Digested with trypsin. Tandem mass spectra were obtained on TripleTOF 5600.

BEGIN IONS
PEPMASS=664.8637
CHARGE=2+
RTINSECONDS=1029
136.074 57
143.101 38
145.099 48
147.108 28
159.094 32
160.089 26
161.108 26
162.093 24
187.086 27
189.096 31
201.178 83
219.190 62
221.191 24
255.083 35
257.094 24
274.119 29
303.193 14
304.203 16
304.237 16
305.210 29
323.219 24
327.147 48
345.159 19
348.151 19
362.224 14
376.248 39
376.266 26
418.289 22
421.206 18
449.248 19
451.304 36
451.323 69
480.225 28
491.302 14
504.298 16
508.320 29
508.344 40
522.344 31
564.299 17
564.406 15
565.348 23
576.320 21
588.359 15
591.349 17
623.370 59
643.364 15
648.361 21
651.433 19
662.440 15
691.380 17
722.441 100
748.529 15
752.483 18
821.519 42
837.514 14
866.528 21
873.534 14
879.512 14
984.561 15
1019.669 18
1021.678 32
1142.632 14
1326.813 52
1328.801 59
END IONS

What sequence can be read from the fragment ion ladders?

The neutral mass calculated from the precursor m/z 664.8637 and charge 2+ is 1327.713 Da.

y series from the C-terminal end, starting value H2O + H+ (19.018):
y1 451.323: +432.305 = K(+304.21)
y2 508.344: +57.021 = G
y3 623.370: +115.026 = D
y4 722.441: +99.071 = V
y5 821.519: +99.078 = V
y 1142.632: +321.113 = unidentified residues
Taking the last y ion from MH+ leaves 186.09 = W

Stepping through the b ions from the N-terminus, beginning from a proton (1.007):
b2 274.119: +273.112 = possibly C(+57.02) + L/I, or S + W
b3 345.159: +71.040 = A

Given the precursor mass, the b ion at 274.119 and the y ion at 1142.632 break bonds that are 87.02 apart: S
Given the precursor mass, the b ion at 345.159 and the y ion at 821.519 break bonds that are 163.05 apart: Y

So the match is WSAYVVDGK[iTRAQ8plex], and its mass works out to 1327.708 Da.

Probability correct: 0.99
Annotation:
imm Y	136.074
imm W	159.094
b2	274.119
b3-H2O	327.147
b3	345.159
y1	451.323
y2	508.344
y3	623.370
y4	722.441
y5	821.519
y6	984.561
y8	1142.632